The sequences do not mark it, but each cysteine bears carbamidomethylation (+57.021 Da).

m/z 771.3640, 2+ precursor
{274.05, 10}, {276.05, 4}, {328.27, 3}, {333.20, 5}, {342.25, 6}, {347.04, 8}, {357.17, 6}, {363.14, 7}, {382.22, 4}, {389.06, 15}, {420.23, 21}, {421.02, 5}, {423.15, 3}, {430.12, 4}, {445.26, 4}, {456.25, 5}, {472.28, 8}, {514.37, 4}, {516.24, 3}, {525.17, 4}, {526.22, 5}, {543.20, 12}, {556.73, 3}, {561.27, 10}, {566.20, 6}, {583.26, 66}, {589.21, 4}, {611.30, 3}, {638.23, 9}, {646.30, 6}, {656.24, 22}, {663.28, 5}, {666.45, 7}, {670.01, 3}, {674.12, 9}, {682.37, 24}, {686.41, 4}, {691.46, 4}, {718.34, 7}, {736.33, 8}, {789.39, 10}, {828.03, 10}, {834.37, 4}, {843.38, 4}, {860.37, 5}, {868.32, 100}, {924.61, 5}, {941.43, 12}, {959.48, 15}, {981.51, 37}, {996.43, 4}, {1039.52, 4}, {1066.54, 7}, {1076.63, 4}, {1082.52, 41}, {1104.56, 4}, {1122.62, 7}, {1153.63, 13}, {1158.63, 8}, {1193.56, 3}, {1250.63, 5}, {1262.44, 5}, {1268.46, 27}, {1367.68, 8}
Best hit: LCDATIDAVYGGMR
Chance of being right: 0.99
Could also be: n/a
Mods: only the fixed ones; Formula: C64H104N18O22S2; Mass error: +7.8 ppm; Explained intensity: 71%; Cleavages seen: 11 of 13; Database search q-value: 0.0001; Observed mass: 1540.713 Da; Residues the ladder does not order: L1-C2, G12-M13
Peaks accounted for: 868.32 (y8) | 583.26 (y5) | 1082.52 (y10) | 981.51 (y9) | 1268.46 (y12) | 682.37 (y6) | 656.24 (b6-H2O) | 420.23 (y4) | 959.48 (b9) | 389.06 (b3) | 1153.63 (y11) | 941.43 (b9-H2O) | 543.20 (b5-H2O) | 561.27 (b5) | 789.39 (b7) | 274.05 (b2) | 736.33 (y7-NH3) | 1367.68 (b13) | 1122.62 (b10) | 363.14 (y3) | 566.20 (y5-NH3) | 646.30 (a6) | 1250.63 (y12-H2O) | 860.37 (b8) | 1104.56 (b10-H2O)

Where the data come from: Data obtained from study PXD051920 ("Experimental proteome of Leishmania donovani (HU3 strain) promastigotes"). The sample material stems from Leishmania donovani. Recorded for this sample: strain: HU3; material: promastigote cells; time: mid-logarithmic growth phase; medium: RPMI with 10% fetal bovine serum and hemin. Proteolysis was carried out with trypsin. Instrument: LTQ Orbitrap Velos. MS2 resolution: low (0.5 m/z tolerance).